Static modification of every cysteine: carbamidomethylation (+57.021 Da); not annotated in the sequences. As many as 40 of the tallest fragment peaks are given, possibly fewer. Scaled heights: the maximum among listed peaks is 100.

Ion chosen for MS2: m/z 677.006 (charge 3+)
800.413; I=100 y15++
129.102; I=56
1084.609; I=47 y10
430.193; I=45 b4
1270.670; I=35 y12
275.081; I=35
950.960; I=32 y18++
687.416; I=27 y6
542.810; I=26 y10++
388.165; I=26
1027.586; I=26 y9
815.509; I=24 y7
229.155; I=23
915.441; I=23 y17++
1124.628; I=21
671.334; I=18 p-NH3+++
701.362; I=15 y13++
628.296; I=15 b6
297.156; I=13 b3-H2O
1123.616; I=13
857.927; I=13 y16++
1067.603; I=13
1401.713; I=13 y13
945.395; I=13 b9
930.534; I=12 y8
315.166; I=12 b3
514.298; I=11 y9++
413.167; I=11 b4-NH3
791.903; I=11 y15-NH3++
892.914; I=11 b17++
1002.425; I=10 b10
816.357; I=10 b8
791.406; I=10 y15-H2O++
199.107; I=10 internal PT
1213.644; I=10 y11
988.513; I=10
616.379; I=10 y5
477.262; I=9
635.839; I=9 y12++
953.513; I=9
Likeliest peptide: KADDPTMGEGPDKARSQLL [0.99]
Mods: none
Theoretical neutral mass: 2027.9946 Da
Intensity explained: 74%
Cleavages seen: 14 of 18
Protein match: Syntaxin-binding protein 1 (STXBP1, P61764)
Taxon: Homo sapiens

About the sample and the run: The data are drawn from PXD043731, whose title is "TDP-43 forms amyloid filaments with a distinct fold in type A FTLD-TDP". Organism: Homo sapiens. Protease used: chymotrypsin. The mass spectrometer used was Orbitrap Eclipse, with HCD as the fragmentation method.